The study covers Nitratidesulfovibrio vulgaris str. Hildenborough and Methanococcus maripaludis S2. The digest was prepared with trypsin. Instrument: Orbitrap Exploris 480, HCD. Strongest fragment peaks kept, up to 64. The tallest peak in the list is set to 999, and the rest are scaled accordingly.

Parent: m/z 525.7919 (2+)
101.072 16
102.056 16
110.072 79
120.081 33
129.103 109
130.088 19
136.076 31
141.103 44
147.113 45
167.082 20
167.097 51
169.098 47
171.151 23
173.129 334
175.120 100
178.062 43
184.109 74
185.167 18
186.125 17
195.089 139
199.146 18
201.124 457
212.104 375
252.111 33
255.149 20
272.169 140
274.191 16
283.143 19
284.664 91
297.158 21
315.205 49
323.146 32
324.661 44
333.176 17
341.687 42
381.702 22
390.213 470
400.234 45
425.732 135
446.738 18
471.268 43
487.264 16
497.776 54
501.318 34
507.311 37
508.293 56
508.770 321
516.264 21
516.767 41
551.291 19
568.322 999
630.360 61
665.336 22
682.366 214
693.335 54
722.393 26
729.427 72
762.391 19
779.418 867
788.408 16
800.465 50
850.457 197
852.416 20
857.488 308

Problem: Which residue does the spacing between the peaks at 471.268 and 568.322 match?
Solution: The interval measures 97.054 and matches proline (P), residue mass 97.053.

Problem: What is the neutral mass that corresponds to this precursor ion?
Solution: 1049.569 Da, found by subtracting 1.00728 from the m/z and multiplying the difference by 2.

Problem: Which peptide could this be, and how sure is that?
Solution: SLAPNPAQPR [0.99]

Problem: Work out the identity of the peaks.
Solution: 175.12 y1, 400.23 y3, 471.27 y4, 568.32 y5, 284.66 y5++, 682.37 y6, 341.69 y6++, 390.21 y7++, 850.46 y8, 425.73 y8++, 201.12 b2, 255.15 y2-NH3, 551.29 y5-NH3, 665.34 y6-NH3, 333.18 y6-NH3++, 381.70 y7-NH3++, 173.13 a2, 141.10 int(AP-CO), 169.10 int(AP), 184.11 int(PN-CO), 212.10 int(PN), 283.14 int(APN), 297.16 int(PAQ), 101.07 imm. Q

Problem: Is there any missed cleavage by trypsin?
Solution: The peptide contains none.

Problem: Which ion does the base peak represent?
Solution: The ion y5 accounts for m/z 568.322: the last 5 residues (PAQPR), charge 1+.

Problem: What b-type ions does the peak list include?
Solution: b2.